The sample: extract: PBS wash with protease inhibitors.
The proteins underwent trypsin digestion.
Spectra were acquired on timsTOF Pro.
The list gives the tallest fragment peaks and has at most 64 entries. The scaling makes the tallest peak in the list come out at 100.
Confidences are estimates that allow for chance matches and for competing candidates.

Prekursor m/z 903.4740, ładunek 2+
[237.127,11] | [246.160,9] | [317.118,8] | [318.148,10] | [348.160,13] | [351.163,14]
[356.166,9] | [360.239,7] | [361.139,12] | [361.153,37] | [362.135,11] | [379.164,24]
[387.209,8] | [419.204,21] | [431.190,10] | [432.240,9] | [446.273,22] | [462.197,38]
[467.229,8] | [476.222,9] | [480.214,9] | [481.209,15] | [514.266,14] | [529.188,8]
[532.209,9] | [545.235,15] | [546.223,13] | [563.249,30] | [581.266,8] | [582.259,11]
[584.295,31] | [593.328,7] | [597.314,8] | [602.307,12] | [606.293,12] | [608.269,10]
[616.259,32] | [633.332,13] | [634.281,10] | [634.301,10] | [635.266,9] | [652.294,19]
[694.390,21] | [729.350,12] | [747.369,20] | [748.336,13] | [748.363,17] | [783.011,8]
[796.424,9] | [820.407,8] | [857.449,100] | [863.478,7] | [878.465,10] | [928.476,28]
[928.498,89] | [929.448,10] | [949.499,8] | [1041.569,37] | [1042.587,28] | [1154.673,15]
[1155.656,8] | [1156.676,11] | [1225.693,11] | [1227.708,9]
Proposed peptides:
1) NTYTTALLAYTFSLAR (very strong, 99%)
Mods: none
Theoretical neutral mass: 1804.9359 Da
Bonds covered: 10 of 15
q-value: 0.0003
Order not fixed by the main ion series: N1-Y3, T11-F12, S13-L14, A15-R16
Fragment assignments:
[237.127,11] = ? | [246.160,9] = y2+ | [317.118,8] = ? | [318.148,10] = ? | [348.160,13] = ? | [351.163,14] = a3+
[356.166,9] = ? | [360.239,7] = ? | [361.139,12] = ? | [361.153,37] = b3-H2O+ | [362.135,11] = b3-NH3+ | [379.164,24] = b3+
[387.209,8] = ? | [419.204,21] = ? | [431.190,10] = ? | [432.240,9] = ? | [446.273,22] = y4+ | [462.197,38] = b4-H2O+
[467.229,8] = ? | [476.222,9] = ? | [480.214,9] = b4+ | [481.209,15] = ? | [514.266,14] = ? | [529.188,8] = ?
[532.209,9] = ? | [545.235,15] = ? | [546.223,13] = ? | [563.249,30] = b5-H2O+ | [581.266,8] = b5+ | [582.259,11] = ?
[584.295,31] = ? | [593.328,7] = ? | [597.314,8] = ? | [602.307,12] = ? | [606.293,12] = ? | [608.269,10] = ?
[616.259,32] = ? | [633.332,13] = ? | [634.281,10] = b6-H2O+ | [634.301,10] = ? | [635.266,9] = b6-NH3+ | [652.294,19] = b6+
[694.390,21] = y6+ | [729.350,12] = ? | [747.369,20] = b7-H2O+ | [748.336,13] = ? | [748.363,17] = b7-NH3+ | [783.011,8] = ?
[796.424,9] = ? | [820.407,8] = ? | [857.449,100] = y7+ | [863.478,7] = ? | [878.465,10] = b8+ | [928.476,28] = ?
[928.498,89] = y8+ | [929.448,10] = ? | [949.499,8] = b9+ | [1041.569,37] = y9+ | [1042.587,28] = ? | [1154.673,15] = y10+
[1155.656,8] = ? | [1156.676,11] = ? | [1225.693,11] = y11+ | [1227.708,9] = ?